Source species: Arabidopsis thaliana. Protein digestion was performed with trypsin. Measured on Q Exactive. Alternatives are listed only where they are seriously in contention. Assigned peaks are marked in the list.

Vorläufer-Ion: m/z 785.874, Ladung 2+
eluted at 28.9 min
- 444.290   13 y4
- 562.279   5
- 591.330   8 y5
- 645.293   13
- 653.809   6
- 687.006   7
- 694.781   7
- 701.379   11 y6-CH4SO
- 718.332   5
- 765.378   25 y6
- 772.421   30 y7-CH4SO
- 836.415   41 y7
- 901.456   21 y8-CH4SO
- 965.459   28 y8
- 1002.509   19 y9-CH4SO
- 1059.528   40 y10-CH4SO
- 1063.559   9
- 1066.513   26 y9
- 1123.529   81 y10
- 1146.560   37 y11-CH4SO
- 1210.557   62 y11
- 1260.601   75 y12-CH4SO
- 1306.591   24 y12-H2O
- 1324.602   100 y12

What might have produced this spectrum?
FVNSGTEAC[+71.0371]M[+15.9949]GVLR (fairly high)

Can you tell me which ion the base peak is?
Ion y12 is the peak at m/z 1324.602: the last 12 residues (NSGTEACMGVLR), charge 1+.